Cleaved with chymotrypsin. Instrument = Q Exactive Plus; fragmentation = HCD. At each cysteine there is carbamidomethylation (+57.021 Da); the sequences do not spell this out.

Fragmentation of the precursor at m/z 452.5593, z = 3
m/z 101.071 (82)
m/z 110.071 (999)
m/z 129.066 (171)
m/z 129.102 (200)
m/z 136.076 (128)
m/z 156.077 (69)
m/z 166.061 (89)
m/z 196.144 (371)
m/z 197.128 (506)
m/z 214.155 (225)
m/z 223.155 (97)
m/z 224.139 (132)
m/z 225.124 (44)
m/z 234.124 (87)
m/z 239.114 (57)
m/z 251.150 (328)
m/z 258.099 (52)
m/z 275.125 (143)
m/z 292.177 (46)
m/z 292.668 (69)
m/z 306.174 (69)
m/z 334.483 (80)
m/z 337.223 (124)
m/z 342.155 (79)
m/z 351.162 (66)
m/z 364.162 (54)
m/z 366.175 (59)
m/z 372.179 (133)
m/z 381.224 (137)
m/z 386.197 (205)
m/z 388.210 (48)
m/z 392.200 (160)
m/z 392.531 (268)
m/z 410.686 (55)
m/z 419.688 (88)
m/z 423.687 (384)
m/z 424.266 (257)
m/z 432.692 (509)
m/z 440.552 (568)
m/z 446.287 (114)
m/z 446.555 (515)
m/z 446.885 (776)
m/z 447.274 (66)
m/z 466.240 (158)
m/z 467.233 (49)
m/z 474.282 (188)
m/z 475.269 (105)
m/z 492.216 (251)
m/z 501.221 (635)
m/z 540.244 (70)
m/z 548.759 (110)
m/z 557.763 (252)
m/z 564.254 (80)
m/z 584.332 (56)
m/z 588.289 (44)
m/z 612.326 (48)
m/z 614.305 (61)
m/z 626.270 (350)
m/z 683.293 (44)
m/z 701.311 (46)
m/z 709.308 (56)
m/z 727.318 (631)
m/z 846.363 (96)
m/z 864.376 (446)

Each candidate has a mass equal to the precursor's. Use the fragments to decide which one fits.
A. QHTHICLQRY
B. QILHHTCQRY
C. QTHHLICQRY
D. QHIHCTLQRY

Answer: B, QILHHTCQRY.

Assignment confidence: 99%
Fragment ions:
ion	m/z
a1	101.071
immonium H	110.071
immonium Y	136.076
a2	214.155
internal LH-CO	223.155
b2-H2O	224.139
b2-NH3	225.124
internal HT	239.114
internal LH	251.150
internal HH	275.125
b5-H2O²⁺	306.174
y7³⁺	334.483
b3-H2O	337.223
y5²⁺	364.162
y8³⁺	372.179
internal LHH	388.210
y6-H2O²⁺	423.687
y6²⁺	432.692
precursor-H2O³⁺	446.555
precursor-NH3³⁺	446.885
y3	466.240
b4-H2O	474.282
b4-NH3	475.269
y7-H2O²⁺	492.216
y7²⁺	501.221
y8-H2O²⁺	548.759
y8²⁺	557.763
b5-NH3	612.326
y9²⁺	614.305
y4	626.270
y5-H2O	709.308
y5	727.318
y6-H2O	846.363
y6	864.376